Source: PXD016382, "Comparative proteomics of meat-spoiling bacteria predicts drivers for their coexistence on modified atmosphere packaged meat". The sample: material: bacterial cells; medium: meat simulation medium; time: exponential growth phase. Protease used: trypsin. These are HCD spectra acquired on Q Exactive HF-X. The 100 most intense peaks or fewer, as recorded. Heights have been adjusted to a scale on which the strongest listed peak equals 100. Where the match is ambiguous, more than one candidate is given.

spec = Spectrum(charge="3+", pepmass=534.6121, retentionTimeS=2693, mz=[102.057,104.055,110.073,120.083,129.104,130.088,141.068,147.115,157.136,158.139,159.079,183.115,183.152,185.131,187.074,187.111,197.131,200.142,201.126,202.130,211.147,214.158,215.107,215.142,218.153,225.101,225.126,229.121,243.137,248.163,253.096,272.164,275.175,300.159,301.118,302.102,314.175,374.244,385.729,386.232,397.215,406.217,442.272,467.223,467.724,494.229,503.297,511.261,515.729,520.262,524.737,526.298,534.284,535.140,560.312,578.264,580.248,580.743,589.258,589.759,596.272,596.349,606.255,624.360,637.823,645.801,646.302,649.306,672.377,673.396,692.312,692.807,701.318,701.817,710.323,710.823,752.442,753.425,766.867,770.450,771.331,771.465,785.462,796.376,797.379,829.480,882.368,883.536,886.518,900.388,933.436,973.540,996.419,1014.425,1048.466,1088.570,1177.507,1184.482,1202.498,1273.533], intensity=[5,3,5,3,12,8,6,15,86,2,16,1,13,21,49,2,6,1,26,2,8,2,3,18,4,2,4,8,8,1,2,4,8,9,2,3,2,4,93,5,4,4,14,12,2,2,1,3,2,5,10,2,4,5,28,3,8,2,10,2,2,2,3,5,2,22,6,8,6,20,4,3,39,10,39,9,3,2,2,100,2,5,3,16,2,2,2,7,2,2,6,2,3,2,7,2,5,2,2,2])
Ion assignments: 147.115 y1 +K, 248.163 y2 +T, 672.377 y6, 785.462 y7 +I, 886.518 y8 +T, 973.540 y9 +S, 1088.570 y10 +D, 637.823 y12^2 +DA, 229.121 b2 +DL, 129.104 y1-18, 130.088 y1-17, 201.126 a2, 110.073 imm. H, 202.130 a2 M+1
Sequences that fit:
  DLVDADSTISSHLTK	0.90
Mods: none
Elemental formula: C67H112N18O27
Backbone bonds with an ion: 9 of 14
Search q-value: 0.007
From protein: Adenylosuccinate lyase (purB, A0A9Q3SYY6)
Another precursor seems to contribute: AIELEDHFENMGAK (3+), giving 185.131 b2, 218.153 y2, 275.175 y3, 314.175 b3, 406.217 y4, 520.262 y5, 649.306 y6, 796.376 y7, 933.436 y8, 1048.466 y9, 1177.507 y10